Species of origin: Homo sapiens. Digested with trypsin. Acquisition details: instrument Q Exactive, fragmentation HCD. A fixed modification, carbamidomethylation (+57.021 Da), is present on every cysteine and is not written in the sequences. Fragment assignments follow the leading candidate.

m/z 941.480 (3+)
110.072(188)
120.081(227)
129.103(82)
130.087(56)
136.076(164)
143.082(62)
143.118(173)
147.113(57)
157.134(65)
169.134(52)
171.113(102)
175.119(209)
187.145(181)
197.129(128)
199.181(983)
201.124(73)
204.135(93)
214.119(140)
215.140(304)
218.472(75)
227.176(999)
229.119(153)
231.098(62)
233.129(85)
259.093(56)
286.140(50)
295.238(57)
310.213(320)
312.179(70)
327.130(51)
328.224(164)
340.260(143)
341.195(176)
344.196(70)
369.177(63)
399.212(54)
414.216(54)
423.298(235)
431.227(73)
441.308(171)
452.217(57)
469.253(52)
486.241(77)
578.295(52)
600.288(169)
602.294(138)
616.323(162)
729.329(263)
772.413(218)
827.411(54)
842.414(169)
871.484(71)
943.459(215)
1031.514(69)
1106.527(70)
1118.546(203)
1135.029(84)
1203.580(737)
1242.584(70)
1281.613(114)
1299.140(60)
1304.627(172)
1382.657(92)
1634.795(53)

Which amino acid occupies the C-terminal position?
R, that is, arginine.

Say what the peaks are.
b2+ (227.18); a2+ (199.18); y10+ (1203.58); internal-LLT-H2O (310.21); internal-LT (215.14); y6+ (729.33); b4-H2O+ (423.30); imm F (120.08); y8+ (943.46); y1+ (175.12); imm H (110.07); internal-LT-CO (187.15); y11+ (1304.63); b4+ (441.31); y5+ (600.29); y7+ (842.41); internal-LLT (328.22); imm Y (136.08); b3+ (340.26); y10++ (602.29); internal-LT-H2O (197.13); y18++ (1135.03); y4+ (486.24); internal-SK(gg)T (431.23); internal-K(gg)T (344.20); y2+ (312.18); y9+ (1106.53); internal-TE (231.10); internal-EE (259.09); y3+ (399.21); internal-FSK(gg)T (578.30)

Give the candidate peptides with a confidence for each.
LLLTLTEEEFSK(gg)TPYTIENSSHR, high

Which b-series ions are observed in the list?
b2, b3 and b4.

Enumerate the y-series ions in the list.
y1, y2, y3, y4, y5, y6, y7, y8, y9, y10, y11 and y18.

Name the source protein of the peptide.
Bifunctional apoptosis regulator (BFAR, Q9NZS9), residues 214 to 236.

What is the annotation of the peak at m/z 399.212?
That peak, m/z 399.212, is y3+: the last 3 residues (SHR), charge 1+.